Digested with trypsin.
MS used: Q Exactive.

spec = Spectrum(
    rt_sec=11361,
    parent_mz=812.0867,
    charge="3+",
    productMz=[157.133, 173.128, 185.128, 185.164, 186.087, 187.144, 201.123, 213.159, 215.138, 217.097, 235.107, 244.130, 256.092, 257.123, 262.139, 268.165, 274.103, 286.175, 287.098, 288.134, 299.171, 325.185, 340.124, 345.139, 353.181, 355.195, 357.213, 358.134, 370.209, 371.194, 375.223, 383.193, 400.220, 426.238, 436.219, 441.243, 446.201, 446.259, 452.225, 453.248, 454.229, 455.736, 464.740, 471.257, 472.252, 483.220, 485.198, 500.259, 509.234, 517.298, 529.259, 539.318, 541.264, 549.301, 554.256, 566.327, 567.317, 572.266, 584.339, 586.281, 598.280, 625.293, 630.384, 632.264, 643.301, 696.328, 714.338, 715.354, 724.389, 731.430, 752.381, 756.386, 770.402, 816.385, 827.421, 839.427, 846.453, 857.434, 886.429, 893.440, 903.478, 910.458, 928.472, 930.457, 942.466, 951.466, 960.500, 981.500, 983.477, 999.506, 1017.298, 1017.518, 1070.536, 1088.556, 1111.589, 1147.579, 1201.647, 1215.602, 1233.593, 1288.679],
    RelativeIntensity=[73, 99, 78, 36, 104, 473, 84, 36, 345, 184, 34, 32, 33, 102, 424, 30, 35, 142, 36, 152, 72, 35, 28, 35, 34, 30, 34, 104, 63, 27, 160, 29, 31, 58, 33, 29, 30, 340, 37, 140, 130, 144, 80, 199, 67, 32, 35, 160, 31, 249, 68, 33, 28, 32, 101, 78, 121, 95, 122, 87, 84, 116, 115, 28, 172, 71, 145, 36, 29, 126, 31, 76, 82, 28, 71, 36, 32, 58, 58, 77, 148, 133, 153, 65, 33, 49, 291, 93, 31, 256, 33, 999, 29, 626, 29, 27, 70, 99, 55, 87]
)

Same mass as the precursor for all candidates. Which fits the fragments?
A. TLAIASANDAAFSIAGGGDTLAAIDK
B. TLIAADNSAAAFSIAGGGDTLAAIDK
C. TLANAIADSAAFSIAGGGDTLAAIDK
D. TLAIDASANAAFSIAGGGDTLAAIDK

C, that is, TLANAIADSAAFSIAGGGDTLAAIDK.

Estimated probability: 0.99
Marked peaks: 1017.518 is y11, 1088.556 is y12, 187.144 is a2, 262.139 is y2, 215.138 is b2, 446.259 is y4, 960.500 is y10, 999.506 is b11, 517.298 is y5, 471.257 is b5, 217.097 is FS-H2O internal, 375.223 is y3, 500.259 is y11-H2O++, 928.472 is b10, 903.478 is y9, 286.175 is b3, 453.248 is b5-H2O, 910.458 is b10-H2O, 454.229 is b5-NH3, 731.430 is y7, 584.339 is b6, 567.317 is b6-NH3, 630.384 is y6, 186.087 is AN internal, 257.123 is ANA internal, 173.128 is SI-CO internal, 1215.602 is b13-H2O, 981.500 is b11-H2O, 1288.679 is y14, 201.123 is SI internal, 770.402 is b8, 566.327 is b6-H2O, 185.128 is LA internal, 157.133 is LA-CO internal, 299.171 is LAN internal, 1201.647 is y13, 370.209 is LANA internal, 857.434 is b9, 1233.593 is b13, 839.427 is b9-H2O, 287.098 is GGGD internal, 274.103 is ADS internal, 345.139 is ADSA internal, 235.107 is FS internal, 357.213 is y3-H2O, 256.092 is ADS-H2O internal, 244.130 is y2-H2O, 846.453 is y8, 400.220 is b4, 268.165 is b3-H2O, 1070.536 is y12-H2O, 383.193 is b4-NH3, 371.194 is AIAD internal